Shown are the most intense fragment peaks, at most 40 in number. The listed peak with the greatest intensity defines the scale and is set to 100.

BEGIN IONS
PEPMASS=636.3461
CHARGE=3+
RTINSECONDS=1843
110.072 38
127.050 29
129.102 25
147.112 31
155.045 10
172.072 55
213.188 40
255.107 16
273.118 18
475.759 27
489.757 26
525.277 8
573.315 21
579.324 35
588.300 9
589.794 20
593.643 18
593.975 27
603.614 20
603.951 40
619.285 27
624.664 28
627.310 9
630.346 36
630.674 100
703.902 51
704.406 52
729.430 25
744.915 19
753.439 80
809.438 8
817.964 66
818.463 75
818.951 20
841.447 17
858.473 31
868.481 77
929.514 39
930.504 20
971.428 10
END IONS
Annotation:
630.674  parent-17^3+
753.439  y13^2+
868.481  y15^2+
818.463  y14^2+ isotope
817.964  y14^2+
172.072  b2
704.406  y12^2+ isotope
703.902  y12^2+
929.514  y8
110.072  imm. H
630.346  parent-18^3+
579.324  y15^3+
147.112  y1
858.473  y7
489.757  b9^2+
129.102  y1-18
729.430  y6
589.794  b11^2+
744.915  y13-17^2+
273.118  b3
841.447  b8
255.107  b3-18
155.045  b2-17
525.277  b10^2+
809.438  y14-17^2+
First choice: GNTEVARIHAENAIRQK
Confidence: 99%
PTMs: none; Error: +1.7 ppm; Intensity explained: 74%; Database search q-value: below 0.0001; Protein match: Charged multivesicular body protein 1B2 (Chmp1b2, Q9CQD4); Protein positions: 43-59; Species: Mus musculus; Measured neutral mass: 1906.016 Da

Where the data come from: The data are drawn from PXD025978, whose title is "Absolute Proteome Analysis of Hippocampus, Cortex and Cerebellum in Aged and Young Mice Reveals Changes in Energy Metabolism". Organism(s): Mus musculus. Protein cleavage by trypsin. Fragment spectra were generated by HCD and measured on Q Exactive HF.